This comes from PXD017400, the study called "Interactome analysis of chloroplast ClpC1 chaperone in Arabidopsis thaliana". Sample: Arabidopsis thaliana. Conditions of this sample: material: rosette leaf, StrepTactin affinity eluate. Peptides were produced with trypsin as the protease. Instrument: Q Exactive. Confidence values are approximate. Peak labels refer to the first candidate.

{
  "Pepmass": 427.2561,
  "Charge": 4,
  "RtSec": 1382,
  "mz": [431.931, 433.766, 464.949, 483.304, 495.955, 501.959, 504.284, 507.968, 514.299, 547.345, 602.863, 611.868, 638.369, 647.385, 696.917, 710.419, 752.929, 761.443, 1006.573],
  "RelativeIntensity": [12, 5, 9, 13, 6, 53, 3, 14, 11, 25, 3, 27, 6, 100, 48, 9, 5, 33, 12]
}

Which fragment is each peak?
514.299: y4
710.419: y6 +PV
433.766: y7^2+ +R
483.304: y8^2+ +V
547.345: y9^2+ +K
611.868: y10^2+ +E
647.385: y11^2+ +A
431.931: y11^3+
696.917: y12^2+ +V
464.949: y12^3+
761.443: y13^2+ +E
507.968: y13^3+
602.863: y10-H2O^2+
752.929: y13-NH3^2+

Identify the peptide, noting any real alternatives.
AIEVAEKVRPVPEIR (confidence 0.99)